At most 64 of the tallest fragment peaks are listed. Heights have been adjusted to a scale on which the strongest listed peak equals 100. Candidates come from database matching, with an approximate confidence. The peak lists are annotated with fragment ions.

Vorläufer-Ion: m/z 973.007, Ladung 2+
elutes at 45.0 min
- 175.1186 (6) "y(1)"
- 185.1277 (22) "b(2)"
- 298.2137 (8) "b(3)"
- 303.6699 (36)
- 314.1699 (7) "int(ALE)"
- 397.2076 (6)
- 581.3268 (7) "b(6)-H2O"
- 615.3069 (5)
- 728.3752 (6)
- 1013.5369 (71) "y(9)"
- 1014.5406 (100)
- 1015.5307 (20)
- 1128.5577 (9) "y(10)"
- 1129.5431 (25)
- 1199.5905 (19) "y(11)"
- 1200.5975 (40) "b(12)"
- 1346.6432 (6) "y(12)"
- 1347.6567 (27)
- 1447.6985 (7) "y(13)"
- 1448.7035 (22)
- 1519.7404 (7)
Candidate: IALEATFADPNGEVQTIR (confidence 0.99)
Modifications: none
Chemical formula: C85H137N23O29
Share of listed intensity explained: 44%
Bonds covered: 9 of 17
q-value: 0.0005
Observed mass: 1943.999 Da
Order not fixed by the main ion series: I1-A2, E4-A5, P10-G12, E13-I17

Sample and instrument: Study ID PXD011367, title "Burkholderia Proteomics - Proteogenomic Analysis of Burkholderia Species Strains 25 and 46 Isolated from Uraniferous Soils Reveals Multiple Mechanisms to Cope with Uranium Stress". Sample species: Burkholderia sp. H5.7(2011). Two Burkholderia strains isolated from uranium-contaminated soil were grown in microcosms with or without uranyl nitrate to study how they cope with uranium stress. Cell proteomes from treated and untreated cultures at day 1, the time of maximum uranium depletion, were compared by label-free shotgun proteomics alongside genome sequencing. Protein cleavage by trypsin. The instrument in this experiment was Q Exactive.